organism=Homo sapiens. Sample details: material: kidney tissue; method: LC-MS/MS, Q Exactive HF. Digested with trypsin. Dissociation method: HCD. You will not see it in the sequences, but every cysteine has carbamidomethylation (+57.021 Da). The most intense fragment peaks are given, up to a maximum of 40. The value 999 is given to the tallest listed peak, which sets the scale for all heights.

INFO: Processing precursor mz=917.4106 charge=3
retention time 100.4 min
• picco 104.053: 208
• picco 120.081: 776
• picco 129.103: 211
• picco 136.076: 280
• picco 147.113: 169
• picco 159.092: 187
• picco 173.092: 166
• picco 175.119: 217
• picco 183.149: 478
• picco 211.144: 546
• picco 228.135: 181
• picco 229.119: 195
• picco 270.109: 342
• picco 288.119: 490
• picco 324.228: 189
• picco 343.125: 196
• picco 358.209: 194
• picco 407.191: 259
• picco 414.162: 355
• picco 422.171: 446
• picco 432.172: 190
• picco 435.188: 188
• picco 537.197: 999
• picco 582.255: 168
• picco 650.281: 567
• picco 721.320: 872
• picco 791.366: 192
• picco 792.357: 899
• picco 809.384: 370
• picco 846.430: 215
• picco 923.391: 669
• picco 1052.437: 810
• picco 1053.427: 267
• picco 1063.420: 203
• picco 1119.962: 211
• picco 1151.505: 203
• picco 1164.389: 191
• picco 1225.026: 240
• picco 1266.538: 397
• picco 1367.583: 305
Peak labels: 147.11 y1 +K, 422.17 y3 +CD, 537.20 y4 +D, 650.28 y5 +I, 721.32 y6 +A, 792.36 y7 +A, 923.39 y8 +M, 1052.44 y9 +E, 1151.51 y10 +V, 1266.54 y11 +D, 1367.58 y12 +T, 173.09 b2 +AT, 288.12 b3 +D, 435.19 b4 +F, 582.26 b5 +F, 809.38 b8 +GGI, 129.10 y1-H2O, 270.11 b3-H2O, 791.37 b8-H2O, 407.19 a4, 228.14 internal-GGI, 229.12 internal-VE, 432.17 internal-NTTD, 104.05 imm. M, 120.08 imm. F
Leading candidate: ATDFFGGILMNNTTDVEMAAIDCDK via the M+1 peak, probability 0.90
PTMs: only the fixed ones
Calculated monoisotopic mass: 2748.2081 Da
Matched intensity: 72%
Bonds covered: 16 of 24
Species: Homo sapiens
Order taken from the database: A1-T2, G6-I8, L9-T13, C23-D24